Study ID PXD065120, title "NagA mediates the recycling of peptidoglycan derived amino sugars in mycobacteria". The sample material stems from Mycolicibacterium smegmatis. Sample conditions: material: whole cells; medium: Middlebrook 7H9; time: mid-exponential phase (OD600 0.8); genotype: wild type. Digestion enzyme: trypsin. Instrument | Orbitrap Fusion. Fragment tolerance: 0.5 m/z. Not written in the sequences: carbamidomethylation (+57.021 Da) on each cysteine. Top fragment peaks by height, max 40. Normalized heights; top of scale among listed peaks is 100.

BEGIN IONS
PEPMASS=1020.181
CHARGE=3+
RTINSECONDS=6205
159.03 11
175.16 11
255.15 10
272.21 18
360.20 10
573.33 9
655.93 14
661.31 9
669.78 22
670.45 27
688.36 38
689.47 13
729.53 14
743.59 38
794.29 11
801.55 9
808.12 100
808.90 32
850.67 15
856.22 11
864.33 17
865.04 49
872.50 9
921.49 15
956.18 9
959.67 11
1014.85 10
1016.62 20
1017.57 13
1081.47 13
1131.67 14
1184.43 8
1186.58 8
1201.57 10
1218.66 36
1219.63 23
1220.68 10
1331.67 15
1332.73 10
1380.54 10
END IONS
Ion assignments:
  175.16 y1
  688.36 y6
  801.55 y7
  872.50 y8
  959.67 y9
  1016.62 y10
  1131.67 y11
  1218.66 y12
  1331.67 y13
  1380.54 y25^2
  1201.57 b10
  669.78 b11^2
  743.59 b12^2
  808.12 b13^2
  864.33 b14^2
  670.45 y6-18
  272.21 a2
  573.33 a5 or y5-18
  159.03 immonium W
  689.47 y6 M+1
  1017.57 y10 M+1
  1219.63 y12 M+1
  1332.73 y13 M+1
Sequence: WLGDELRDSEHFELISDGSAIPVVAFR (99%)
Formula: C138H208N36O43; Backbone bonds with an ion: 14 of 26; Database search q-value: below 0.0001; Stretches of unproven order: W1-L2, G3-E10, P22-F26